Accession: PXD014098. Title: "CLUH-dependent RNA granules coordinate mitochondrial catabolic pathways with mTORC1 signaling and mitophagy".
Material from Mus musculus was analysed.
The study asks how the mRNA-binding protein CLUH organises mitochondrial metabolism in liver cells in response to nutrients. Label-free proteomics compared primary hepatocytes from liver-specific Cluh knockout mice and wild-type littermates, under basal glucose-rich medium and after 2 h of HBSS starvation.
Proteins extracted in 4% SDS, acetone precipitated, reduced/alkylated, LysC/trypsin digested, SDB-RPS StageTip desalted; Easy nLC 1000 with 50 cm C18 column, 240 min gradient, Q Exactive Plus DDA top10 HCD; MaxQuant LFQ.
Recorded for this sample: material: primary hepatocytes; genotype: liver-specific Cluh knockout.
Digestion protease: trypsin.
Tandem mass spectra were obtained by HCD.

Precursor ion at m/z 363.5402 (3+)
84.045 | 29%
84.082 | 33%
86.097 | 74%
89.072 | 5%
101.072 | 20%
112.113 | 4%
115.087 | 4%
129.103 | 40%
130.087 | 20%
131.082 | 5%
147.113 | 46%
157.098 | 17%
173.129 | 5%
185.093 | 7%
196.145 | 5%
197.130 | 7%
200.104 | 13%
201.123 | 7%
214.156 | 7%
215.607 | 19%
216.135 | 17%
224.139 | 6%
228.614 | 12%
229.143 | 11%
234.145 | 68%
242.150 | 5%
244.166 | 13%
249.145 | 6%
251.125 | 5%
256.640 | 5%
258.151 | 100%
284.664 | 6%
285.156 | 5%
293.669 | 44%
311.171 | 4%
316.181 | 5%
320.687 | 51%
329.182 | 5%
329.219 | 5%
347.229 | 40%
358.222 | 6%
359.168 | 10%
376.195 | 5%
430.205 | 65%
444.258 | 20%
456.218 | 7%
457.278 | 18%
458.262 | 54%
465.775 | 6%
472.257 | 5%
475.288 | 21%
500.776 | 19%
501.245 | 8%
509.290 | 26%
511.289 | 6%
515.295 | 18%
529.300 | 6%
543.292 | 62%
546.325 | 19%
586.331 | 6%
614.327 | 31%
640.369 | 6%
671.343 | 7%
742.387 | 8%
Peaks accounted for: L/I immonium at 86.10, y2 at 234.15, b4 at 430.21, b5 at 543.29, y4-17 at 458.26, y1 at 147.11, y3 at 347.23, y1-18 at 129.10, K-17 immonium at 84.08, b6 at 614.33, Q-17 immonium at 84.05, y9^2 at 509.29, y4 at 475.29, Q immonium at 101.07, y1-17 at 130.09, y5 at 546.33, b4^2 at 215.61, y9-17^2 at 500.78, a5 at 515.30, y4-18 at 457.28, y2-18 at 216.14, internal AQ at 200.10, y4-18^2 at 229.14, internal SRD at 359.17, b7 at 742.39, internal QL-28 at 214.16, internal LS at 201.12, y5-17 at 529.30, y8^2 at 465.78, a6 at 586.33, a2 at 131.08, internal QLS at 329.18, internal QL at 242.15, y3-18 at 329.22, internal LS-28 at 173.13, internal QLS-18 at 311.17
Possible peptides:
1) ASRDIAQLSK 99%
PTMs: none; Precursor error: +0.2 ppm; Explained intensity: 69%; Bonds covered: 8 of 9; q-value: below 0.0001; Taxon: Mus musculus; Residues whose order the peaks leave open: R3-D4